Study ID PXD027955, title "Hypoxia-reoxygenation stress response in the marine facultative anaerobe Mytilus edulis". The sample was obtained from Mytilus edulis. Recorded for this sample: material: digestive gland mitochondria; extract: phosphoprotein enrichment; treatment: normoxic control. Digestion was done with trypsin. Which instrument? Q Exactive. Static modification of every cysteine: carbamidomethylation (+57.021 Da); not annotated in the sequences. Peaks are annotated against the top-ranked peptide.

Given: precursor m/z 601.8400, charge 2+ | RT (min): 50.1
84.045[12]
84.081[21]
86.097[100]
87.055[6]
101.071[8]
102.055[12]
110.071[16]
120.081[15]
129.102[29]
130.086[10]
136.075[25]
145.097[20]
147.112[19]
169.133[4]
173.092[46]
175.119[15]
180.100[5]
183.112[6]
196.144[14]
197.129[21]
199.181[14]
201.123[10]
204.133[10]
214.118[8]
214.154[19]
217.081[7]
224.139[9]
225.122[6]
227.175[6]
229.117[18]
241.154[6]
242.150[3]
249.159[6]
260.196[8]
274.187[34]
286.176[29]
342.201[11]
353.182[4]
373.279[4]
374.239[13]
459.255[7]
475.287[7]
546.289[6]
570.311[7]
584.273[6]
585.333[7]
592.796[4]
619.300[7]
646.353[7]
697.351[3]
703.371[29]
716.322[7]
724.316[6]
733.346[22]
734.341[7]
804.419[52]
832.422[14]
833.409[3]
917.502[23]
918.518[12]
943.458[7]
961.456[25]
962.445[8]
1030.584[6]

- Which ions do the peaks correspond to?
  y1+ at 147.112; y2+ at 204.133; y4+ at 374.239; y5+ at 475.287; y7+ at 646.353; y8+ at 703.371; y9+ at 804.419; y10+ at 917.502; y10++ at 459.255; y11+ at 1030.584; b2+ at 173.092; b3+ at 286.176; y1-H2O+ at 129.102; y1-NH3+ at 130.086; a2+ at 145.097; int. II-CO at 199.181; int. II at 227.175; immonium K-NH3 at 84.081; immonium L/I at 86.097; immonium N at 87.055

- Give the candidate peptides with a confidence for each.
  TAIITGGNTGIGK
Probability correct: 99%
Alternatives: none

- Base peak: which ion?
  m/z 86.097 is assigned as immonium L/I, that is, the immonium ion of leucine or isoleucine.

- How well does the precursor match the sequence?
  Against the calculated m/z of 601.8406, the error is -1.0 ppm.